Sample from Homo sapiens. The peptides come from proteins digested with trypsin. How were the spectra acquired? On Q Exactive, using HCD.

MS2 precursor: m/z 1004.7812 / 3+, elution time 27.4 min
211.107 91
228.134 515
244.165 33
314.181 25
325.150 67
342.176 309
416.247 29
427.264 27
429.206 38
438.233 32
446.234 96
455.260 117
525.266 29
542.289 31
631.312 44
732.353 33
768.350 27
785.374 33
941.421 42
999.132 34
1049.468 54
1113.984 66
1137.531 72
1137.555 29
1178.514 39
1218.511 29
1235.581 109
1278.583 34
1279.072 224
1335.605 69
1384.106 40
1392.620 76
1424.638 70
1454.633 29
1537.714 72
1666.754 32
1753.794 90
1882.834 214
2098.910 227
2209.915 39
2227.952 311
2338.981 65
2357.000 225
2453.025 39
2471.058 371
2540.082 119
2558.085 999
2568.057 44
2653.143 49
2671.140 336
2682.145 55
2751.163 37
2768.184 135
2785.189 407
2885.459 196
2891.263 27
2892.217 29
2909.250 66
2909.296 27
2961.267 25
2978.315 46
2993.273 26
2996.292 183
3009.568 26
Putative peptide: NLNLSNEETDQSEIRMSGTC(cam)TGQPSSR via the M+1 peak, 0.90
Modified residues: carbamidomethylation on C20
Chemical formula: C117H195N39O50S2
Calculated mass: 3010.3356 Da
Intensity explained: 35%
Cleavages seen: 15 of 26
Neutral mass: 3011.322 Da (M+1 peak)
Stretches of unproven order: N1-L2, T9-D10, R15-C20, G22-Q23, P24-R27
Assignments: b2-NH3 211.107 | b2 228.134 | a3 314.181 | b3-NH3 325.150 | b3 342.176 | a4 427.264 | y4-NH3 429.206 | b4-NH3 438.233 | y4 446.234 | b4 455.260 | b5-NH3 525.266 | b5 542.289 | y6 631.312 | y7 732.353 | b7-NH3 768.350 | b7 785.374 | y17^2+ 941.421 | y19^2+ 1049.468 | y20^2+ 1113.984 | y21^2+ 1178.514 | y24^2+ 1335.605 | y25-NH3^2+ 1384.106 | y25^2+ 1392.620 | y13 1424.638 | y14 1537.714 | y15 1666.754 | y16 1753.794 | y20-NH3 2209.915 | y21-NH3 2338.981 | y22-NH3 2453.025 | y23-NH3 2540.082 | y24-NH3 2653.143